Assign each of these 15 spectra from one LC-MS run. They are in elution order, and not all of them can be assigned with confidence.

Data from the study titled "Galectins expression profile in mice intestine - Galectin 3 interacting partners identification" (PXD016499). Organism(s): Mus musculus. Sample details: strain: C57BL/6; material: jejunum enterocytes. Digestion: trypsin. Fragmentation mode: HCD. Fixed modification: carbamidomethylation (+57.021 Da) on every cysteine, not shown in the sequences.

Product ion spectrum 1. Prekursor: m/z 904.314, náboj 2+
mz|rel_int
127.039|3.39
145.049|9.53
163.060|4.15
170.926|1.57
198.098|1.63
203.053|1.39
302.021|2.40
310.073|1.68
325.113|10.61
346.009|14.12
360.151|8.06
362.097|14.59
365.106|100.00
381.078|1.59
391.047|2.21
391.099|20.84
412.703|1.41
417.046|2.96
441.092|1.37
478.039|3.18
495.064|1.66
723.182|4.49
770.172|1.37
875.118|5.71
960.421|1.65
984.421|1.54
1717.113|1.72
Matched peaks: none made
Candidate: none found

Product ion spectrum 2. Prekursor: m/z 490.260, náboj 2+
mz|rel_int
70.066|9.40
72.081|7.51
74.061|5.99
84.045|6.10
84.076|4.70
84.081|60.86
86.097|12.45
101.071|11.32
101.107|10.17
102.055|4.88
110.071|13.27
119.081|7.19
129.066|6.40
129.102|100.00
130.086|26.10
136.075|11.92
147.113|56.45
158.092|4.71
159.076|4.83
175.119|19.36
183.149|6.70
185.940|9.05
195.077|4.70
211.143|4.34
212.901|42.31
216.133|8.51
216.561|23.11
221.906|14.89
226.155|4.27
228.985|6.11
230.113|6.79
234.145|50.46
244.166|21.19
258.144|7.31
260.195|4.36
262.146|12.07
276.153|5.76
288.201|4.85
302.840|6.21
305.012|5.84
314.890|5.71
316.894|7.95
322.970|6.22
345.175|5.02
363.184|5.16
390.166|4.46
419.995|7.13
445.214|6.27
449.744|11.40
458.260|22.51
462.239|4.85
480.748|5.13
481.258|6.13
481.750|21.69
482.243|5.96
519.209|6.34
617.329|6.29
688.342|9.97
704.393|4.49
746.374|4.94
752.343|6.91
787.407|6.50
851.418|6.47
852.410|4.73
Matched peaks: 147.113 y1 +K; 234.145 y2 +S; 363.184 y3 +E; 752.343 y6 +M[Oxidation]EL; 851.418 y7 +V; 617.329 b5; 746.374 b6 +E; 129.102 y1-H2O; 130.086 y1-NH3; 216.133 y2-H2O; 345.175 y3-H2O; 458.260 y4-H2O; 211.143 b2-NH3; 101.107 a1; 481.258 precursor-H2O^2; 481.750 precursor-NH3^2; 390.166 internal-M[Oxidation]EL; 519.209 internal-M[Oxidation]ELE; 72.081 imm V; 84.045 imm E-H2O; 84.081 imm K-NH3; 86.097 imm L/I; 102.055 imm E
Candidate: KVM[Oxidation]ELESK
Probability correct: 0.85
Elemental formula: C41H74N10O15S
Theoretical neutral mass: 978.5056 Da
From protein: Platelet-activating factor acetylhydrolase IB subunit beta (Pafah1b1, P63005)

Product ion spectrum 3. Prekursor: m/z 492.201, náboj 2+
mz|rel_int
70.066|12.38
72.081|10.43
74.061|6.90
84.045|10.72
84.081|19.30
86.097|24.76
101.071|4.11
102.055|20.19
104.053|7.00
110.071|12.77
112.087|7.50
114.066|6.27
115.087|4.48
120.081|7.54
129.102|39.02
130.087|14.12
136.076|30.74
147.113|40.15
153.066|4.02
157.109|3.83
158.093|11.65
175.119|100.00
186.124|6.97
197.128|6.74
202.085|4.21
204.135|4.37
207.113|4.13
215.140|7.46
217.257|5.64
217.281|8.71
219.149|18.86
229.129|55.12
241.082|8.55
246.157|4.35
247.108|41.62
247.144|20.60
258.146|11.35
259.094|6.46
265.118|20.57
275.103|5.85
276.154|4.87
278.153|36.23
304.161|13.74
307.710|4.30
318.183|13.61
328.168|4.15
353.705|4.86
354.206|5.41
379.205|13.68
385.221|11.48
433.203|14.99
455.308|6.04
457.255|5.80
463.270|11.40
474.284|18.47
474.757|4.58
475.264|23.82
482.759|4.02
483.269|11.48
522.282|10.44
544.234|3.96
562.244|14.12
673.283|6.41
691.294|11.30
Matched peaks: 175.119 y1 +R; 304.161 y2 +E; 433.203 y3 +E; 562.244 y4 +E; 691.294 y5 +E; 157.109 y1-H2O; 158.093 y1-NH3; 544.234 y4-H2O; 673.283 y5-H2O; 275.103 b2-H2O; 102.055 a1; 265.118 a2; 84.045 imm E-H2O; 112.087 imm R-NH3; 136.076 imm Y
Candidate: EYEEEER
Probability correct: 0.85
Elemental formula: C40H58N10O19
Theoretical neutral mass: 982.3880 Da
From protein: Hsp90 co-chaperone Cdc37 (Cdc37, Q61081)

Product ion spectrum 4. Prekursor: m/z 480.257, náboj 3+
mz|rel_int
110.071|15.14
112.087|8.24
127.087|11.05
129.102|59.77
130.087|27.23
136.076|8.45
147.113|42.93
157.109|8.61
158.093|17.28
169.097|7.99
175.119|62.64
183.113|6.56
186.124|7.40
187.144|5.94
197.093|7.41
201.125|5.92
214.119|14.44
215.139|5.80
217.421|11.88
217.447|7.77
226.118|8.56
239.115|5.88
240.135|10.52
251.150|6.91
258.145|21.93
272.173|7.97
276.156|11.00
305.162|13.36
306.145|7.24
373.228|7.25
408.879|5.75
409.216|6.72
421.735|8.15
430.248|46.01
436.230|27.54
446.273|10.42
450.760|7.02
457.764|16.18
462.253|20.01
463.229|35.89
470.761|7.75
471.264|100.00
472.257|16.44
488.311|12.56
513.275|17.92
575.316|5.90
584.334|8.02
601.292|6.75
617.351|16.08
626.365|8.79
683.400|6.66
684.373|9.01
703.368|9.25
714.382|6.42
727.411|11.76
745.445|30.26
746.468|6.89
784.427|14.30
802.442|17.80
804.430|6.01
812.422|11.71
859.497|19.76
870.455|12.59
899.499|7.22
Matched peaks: none made
Candidate: none found

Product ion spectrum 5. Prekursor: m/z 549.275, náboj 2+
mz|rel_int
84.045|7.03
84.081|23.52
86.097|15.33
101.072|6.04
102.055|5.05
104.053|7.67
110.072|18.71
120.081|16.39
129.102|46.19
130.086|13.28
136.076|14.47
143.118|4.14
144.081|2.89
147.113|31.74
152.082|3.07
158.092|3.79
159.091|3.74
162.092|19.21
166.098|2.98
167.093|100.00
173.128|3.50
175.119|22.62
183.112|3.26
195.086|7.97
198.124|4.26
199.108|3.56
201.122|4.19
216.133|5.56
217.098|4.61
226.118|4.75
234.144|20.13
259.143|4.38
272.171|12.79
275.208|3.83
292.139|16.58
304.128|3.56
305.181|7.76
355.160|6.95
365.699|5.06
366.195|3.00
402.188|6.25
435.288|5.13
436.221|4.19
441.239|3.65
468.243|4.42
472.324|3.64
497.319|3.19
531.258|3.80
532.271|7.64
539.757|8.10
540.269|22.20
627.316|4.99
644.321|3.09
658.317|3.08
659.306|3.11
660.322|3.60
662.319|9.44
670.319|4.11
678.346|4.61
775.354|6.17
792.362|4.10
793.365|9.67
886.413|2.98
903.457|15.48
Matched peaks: none made
Candidate: unassigned

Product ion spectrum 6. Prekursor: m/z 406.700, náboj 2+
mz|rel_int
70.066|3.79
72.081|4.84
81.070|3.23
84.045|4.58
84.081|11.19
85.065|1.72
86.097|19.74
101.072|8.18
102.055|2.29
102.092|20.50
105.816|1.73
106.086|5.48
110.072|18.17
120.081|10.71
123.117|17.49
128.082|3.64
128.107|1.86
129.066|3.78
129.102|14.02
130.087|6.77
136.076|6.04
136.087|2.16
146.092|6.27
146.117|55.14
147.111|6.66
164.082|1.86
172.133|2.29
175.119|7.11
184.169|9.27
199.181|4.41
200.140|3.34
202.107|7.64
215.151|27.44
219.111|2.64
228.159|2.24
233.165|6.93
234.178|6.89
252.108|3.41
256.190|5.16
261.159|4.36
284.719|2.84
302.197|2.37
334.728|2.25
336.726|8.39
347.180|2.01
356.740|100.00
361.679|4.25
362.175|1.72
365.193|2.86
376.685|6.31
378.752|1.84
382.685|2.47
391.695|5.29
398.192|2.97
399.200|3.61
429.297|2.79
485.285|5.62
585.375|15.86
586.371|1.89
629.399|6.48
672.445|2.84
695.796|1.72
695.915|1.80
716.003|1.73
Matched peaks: none made
Candidate: unknown

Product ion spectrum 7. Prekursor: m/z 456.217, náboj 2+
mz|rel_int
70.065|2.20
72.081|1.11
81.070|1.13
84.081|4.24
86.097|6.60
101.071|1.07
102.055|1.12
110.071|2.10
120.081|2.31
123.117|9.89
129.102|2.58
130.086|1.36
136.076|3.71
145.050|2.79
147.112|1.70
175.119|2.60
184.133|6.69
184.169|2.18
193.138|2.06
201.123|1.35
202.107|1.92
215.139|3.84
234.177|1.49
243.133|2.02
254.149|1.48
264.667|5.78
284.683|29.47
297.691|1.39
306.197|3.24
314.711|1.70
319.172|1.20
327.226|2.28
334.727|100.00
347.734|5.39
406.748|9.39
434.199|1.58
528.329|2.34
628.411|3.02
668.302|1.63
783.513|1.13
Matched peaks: none made
Candidate: no reliable match

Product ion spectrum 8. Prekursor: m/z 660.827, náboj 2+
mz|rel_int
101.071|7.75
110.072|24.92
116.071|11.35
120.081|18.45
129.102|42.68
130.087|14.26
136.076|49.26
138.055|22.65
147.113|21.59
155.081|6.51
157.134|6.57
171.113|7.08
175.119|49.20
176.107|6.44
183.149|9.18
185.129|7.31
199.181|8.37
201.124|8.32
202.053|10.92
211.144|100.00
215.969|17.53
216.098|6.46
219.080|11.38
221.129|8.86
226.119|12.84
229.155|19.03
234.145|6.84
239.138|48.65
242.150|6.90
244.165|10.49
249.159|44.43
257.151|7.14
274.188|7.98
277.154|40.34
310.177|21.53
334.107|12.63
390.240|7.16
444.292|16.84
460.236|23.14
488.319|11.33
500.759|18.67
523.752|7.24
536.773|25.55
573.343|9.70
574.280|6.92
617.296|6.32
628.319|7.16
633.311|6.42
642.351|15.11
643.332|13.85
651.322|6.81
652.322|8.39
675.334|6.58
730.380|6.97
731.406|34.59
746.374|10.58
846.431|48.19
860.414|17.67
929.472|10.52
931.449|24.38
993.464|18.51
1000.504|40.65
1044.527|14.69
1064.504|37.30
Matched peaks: none made
Candidate: unidentified

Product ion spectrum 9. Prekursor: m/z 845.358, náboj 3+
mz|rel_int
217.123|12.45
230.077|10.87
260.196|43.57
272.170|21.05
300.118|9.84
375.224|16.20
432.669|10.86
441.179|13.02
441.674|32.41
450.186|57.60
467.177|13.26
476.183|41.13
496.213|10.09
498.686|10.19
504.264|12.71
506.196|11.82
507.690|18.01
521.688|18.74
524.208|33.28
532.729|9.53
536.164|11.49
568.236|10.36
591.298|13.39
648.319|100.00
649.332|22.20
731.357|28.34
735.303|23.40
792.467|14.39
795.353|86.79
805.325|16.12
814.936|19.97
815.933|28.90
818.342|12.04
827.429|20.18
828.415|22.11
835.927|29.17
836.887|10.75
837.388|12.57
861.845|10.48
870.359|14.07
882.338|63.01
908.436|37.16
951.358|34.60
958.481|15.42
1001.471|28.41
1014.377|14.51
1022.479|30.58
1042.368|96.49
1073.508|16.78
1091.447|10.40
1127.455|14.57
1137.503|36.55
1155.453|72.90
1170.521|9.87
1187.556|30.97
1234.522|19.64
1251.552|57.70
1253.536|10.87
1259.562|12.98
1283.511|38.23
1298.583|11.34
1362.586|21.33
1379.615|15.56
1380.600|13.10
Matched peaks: 1380.600 y11; 648.319 y5-H2O; 1362.586 y11-H2O
Candidate: YMNSYTSSYGNEWSTPDTM[Oxidation]KR
Probability correct: 0.45
Other contenders: YM[Oxidation]NSYTSSYGNEWSTPDTMKR (0.10)

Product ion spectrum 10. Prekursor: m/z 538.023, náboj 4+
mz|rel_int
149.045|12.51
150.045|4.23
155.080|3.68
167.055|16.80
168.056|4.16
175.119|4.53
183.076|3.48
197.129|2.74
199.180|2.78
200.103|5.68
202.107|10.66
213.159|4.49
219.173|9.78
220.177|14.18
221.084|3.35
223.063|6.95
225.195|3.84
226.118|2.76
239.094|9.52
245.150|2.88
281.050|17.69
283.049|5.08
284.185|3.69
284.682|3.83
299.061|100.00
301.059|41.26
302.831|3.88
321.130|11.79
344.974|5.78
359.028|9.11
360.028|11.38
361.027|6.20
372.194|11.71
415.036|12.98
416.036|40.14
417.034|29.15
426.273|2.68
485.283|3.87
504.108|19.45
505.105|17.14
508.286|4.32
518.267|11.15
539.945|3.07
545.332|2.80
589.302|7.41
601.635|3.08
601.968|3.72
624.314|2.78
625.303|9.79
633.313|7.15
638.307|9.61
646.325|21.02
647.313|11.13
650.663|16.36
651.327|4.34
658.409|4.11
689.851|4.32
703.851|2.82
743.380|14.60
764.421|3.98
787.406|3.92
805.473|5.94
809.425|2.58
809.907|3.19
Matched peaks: none made
Candidate: no reliable match

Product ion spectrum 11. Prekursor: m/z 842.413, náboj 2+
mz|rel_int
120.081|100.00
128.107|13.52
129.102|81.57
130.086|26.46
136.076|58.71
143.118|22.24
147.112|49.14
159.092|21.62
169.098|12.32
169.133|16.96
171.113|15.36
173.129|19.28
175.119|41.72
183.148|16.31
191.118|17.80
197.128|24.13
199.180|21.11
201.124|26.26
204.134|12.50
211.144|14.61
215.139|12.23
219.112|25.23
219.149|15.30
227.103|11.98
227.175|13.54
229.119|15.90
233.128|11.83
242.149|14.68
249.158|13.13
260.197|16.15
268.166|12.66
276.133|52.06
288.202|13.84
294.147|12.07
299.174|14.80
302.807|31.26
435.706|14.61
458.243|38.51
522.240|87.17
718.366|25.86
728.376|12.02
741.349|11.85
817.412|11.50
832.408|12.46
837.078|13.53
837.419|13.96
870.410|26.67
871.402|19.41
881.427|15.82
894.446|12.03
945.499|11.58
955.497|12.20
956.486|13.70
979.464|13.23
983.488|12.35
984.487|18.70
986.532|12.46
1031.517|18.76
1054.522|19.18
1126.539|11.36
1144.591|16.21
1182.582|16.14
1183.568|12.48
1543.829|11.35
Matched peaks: none made
Candidate: none found
Several fragments fit a peptide of similar m/z: RQDNVQELAQQAIHEFQETLK (3+), giving 147.112 y1; 260.197 y2; 870.410 b7; 983.488 b8; 1031.517 y8; 1054.522 b9; 1182.582 b10

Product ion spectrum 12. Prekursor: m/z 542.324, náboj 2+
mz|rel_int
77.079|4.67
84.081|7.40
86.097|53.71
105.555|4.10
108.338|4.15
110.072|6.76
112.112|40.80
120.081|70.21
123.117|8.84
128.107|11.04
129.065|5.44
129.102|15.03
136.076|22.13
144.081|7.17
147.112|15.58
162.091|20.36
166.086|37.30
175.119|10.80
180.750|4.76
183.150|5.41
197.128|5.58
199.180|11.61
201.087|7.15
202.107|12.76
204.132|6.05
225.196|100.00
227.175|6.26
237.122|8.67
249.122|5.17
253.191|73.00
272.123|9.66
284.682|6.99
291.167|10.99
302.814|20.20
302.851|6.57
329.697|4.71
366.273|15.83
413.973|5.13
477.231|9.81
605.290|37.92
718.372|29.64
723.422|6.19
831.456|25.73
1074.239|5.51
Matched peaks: 147.112 y1 +K; 204.132 y2 +G; 291.167 y3 +S; 477.231 y5 +GE; 227.175 b2 +LL; 129.102 y1-H2O; 199.180 a2; 84.081 imm K-NH3; 86.097 imm L/I
Candidate: LLLLGPGESGK
Probability correct: 0.65

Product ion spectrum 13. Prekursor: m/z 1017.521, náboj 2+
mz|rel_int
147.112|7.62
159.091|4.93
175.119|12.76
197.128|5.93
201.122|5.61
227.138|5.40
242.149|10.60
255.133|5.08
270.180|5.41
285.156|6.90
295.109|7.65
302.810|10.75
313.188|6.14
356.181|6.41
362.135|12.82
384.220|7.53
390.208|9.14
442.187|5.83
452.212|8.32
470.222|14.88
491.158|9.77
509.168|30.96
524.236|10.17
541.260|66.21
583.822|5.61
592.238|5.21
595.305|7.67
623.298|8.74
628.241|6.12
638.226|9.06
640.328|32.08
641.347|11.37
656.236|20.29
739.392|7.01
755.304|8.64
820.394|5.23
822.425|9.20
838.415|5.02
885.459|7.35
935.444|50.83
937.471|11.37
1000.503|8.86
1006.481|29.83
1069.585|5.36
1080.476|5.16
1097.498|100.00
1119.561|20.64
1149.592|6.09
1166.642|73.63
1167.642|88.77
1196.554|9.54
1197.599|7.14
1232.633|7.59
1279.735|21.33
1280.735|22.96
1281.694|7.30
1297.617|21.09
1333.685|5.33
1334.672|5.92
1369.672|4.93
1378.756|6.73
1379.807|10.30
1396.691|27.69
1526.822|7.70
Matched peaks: 175.119 y1 +R; 935.444 b8
Candidate: IPGMM[Oxidation]IFEIPETKNLER
Probability correct: 0.15
Other contenders: RYPGFMRVALSEPQPER via the M+1 peak (0.15); IPGM[Oxidation]MIFEIPETKNLER (0.10)

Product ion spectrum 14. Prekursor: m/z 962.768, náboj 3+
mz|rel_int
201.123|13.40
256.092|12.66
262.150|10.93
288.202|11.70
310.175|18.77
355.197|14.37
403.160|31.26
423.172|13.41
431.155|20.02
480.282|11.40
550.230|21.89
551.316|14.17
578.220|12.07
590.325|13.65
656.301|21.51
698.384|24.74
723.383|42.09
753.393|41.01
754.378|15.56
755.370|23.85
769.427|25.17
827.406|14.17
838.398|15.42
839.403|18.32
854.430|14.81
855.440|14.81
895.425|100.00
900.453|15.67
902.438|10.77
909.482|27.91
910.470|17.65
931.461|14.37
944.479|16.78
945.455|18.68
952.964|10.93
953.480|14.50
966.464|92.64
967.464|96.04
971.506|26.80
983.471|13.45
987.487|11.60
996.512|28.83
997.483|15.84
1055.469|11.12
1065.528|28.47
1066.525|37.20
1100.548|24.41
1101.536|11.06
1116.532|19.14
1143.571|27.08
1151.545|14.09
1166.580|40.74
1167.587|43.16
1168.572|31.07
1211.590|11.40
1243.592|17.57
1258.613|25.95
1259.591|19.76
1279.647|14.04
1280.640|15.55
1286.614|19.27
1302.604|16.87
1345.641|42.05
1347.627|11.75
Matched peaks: none made
Candidate: not identified

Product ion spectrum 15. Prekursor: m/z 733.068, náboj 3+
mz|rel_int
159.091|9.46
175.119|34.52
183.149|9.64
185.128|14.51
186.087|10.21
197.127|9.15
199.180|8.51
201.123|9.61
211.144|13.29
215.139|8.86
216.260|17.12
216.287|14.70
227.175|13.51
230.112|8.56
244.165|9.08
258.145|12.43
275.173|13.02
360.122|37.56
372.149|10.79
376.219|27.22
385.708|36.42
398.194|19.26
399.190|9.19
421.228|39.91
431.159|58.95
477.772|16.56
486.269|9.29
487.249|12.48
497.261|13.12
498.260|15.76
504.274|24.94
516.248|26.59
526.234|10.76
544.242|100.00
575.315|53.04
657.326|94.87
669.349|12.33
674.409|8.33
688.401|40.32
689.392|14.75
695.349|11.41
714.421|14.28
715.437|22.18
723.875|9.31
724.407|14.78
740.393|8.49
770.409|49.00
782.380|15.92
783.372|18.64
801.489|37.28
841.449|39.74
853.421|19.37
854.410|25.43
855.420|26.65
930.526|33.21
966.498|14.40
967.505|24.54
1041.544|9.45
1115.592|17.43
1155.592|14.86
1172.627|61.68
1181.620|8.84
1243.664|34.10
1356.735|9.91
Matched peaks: none made
Candidate: no peptide assigned